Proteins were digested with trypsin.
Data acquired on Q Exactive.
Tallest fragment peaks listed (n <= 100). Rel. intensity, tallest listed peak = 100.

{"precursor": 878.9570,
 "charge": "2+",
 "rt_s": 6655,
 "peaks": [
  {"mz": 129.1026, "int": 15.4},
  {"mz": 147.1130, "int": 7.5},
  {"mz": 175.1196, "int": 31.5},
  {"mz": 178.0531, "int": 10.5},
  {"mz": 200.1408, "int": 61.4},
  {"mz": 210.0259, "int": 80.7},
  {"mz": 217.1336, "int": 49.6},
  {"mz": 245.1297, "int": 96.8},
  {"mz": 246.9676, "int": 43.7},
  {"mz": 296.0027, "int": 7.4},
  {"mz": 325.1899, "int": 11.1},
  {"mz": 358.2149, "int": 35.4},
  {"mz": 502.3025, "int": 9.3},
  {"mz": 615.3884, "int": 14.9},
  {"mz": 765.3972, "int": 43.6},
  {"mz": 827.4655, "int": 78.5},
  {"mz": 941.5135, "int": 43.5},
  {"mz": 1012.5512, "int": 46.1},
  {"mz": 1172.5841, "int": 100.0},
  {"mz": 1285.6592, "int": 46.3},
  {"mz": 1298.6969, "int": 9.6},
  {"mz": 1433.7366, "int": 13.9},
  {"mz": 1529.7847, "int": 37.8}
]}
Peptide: NLPFIC[+57.0215]ANPDIVVER
Confidence: 0.99
PTMs: carbamidomethylation on C6 | Chemical formula: C78H125N21O23S | Calculated mass: 1755.8978 Da | Cleavages seen: 10 of 14 | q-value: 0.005 | Precursor neutral mass: 1755.899 Da
Interpreted peaks: y1 (175.1196), y4 (502.3025), y5 (615.3884), y7 (827.4655), y8 (941.5135), y9 (1012.5512), y10 (1172.5841), y11 (1285.6592), y13 (1529.7847), y13^2+ (765.3972), b3 (325.1899), a2 (200.1408), int(PF-CO) (217.1336), int(PF) (245.1297), int(LPF) (358.2149)